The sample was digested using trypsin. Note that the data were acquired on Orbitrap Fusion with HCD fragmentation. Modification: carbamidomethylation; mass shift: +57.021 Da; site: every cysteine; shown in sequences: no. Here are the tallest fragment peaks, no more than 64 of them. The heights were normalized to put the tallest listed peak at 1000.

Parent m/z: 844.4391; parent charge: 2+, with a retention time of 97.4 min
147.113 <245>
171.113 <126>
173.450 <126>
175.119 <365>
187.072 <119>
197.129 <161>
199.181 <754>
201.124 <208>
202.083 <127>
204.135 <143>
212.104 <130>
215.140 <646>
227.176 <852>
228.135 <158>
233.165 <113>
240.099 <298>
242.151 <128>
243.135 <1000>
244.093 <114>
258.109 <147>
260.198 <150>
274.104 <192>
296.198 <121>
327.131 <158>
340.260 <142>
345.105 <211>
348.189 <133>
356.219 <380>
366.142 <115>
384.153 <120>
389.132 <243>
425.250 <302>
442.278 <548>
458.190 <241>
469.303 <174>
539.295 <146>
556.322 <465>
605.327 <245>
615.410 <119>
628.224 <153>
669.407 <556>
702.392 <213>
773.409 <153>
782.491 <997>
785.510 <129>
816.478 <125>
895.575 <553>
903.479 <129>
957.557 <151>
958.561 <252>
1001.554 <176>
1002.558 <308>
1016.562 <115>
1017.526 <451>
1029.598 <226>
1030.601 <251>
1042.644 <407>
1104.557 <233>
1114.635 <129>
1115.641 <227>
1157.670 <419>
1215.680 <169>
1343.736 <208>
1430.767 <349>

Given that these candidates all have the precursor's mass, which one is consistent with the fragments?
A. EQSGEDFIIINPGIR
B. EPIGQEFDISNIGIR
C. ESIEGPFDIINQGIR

It is A, EQSGEDFIIINPGIR. Matched ions (b and y): 11 for A, 1 for B and 1 for C.

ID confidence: high
Identified fragments:
y1 175.119
b2-H2O 240.099
b2 258.109
internal SGE 274.104
b3-H2O 327.131
b4-H2O 384.153
internal SGED 389.132
y4-NH3 425.250
y4 442.278
y5-NH3 539.295
y5 556.322
b6-H2O 628.224
y6 669.407
y7 782.491
y8 895.575
y9 1042.644
y10 1157.670
y12 1343.736
y13 1430.767
Likely also present: ILLELSPSLDGTVNSK (2+), giving y1 147.113, b2 227.176, b3 340.260, y3 348.189, b4 469.303, y6 605.327, y10 1017.526, y11 1104.557